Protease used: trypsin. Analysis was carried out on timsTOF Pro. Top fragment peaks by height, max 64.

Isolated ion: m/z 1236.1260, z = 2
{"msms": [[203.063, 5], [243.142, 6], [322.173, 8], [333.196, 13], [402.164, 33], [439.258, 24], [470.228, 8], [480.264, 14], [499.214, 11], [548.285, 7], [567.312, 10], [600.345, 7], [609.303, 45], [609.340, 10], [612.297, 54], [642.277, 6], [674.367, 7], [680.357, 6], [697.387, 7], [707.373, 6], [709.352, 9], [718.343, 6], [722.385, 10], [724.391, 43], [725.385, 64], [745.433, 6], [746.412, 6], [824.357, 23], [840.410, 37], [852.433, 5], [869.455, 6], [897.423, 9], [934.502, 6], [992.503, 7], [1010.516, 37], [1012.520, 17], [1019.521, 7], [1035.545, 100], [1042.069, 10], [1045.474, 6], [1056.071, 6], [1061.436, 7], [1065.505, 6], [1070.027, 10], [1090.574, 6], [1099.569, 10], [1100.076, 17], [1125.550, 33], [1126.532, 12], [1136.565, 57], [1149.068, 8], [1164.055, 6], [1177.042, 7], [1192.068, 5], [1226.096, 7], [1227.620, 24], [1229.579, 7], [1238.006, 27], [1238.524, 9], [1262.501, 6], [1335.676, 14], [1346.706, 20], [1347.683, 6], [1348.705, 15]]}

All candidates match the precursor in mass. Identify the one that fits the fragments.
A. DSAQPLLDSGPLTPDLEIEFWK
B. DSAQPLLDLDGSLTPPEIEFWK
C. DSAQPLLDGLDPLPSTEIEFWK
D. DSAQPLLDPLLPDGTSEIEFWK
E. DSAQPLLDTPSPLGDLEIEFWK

C - DSAQPLLDGLDPLPSTEIEFWK. Counting the matched b and y ions gives 12 for A, 14 for B, 18 for C, 12 for D and 16 for E.

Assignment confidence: 0.99
What each peak is:
1035.545  y18++
725.385  b7
1136.565  y9
612.297  b6
609.303  y4
840.410  b8
1010.516  b10
402.164  b4
1125.550  b11
1227.620  precursor-NH3++
439.258  PLLD internal
1346.706  y11
1100.076  y19++ M+1
1335.676  b13
480.264  y3
333.196  y2
499.214  b5
1099.569  y19++
722.385  y5
897.423  b9
697.387  a7
992.503  b10-H2O
707.373  b7-H2O
1090.574  y19-H2O++
203.063  b2